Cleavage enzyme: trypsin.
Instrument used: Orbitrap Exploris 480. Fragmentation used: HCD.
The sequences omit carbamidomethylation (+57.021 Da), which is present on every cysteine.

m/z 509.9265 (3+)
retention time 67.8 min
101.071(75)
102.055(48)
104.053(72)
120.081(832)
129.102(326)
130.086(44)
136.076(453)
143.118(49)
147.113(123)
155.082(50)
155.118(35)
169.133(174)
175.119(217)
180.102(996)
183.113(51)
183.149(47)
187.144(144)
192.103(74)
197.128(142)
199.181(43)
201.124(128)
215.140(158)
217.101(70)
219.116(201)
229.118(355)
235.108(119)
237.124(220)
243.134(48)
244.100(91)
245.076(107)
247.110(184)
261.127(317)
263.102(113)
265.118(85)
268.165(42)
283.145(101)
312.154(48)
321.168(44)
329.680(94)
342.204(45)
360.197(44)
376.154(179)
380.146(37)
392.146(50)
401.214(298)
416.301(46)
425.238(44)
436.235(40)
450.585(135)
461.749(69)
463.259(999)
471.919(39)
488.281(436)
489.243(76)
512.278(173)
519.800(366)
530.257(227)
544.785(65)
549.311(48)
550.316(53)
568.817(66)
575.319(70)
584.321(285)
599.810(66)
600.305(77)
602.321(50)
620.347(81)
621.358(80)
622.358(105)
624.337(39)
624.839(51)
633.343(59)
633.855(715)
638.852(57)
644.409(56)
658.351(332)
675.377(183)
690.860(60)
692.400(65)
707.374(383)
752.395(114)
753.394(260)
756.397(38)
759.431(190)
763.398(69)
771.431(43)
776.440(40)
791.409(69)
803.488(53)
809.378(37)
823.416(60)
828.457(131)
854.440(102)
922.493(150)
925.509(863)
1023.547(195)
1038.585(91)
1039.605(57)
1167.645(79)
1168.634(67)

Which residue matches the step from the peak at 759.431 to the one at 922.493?
The peaks are 163.062 apart, matching tyrosine (Y) with residue mass 163.063.

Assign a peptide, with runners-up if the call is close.
FDEITYDEVLKR
Match probability: 99%
Other possibilities: none close

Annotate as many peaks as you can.
120.081: imm F; 136.076: imm Y; 175.119: y1; 1023.547: y8; 759.431: y6; 512.278: y8²⁺; 922.493: y7; 235.108: a2; 263.102: b2; 461.749: y7²⁺; 568.817: y9²⁺; 690.860: y11²⁺; 633.343: y10²⁺; 644.409: y5; 624.839: y10-NH3²⁺; 392.146: b3; 102.055: imm E; 416.301: y3; 624.337: y10-H2O²⁺
Likely co-fragmented peptide: IM(ox)VELPGIKEPER (3+), giving 261.127: b2; 360.197: b3; 401.214: y3; 530.257: y4; 602.321: b5; 658.351: y5; 756.397: b7; 771.431: y6; 828.457: y7; 925.509: y8; 1167.645: y10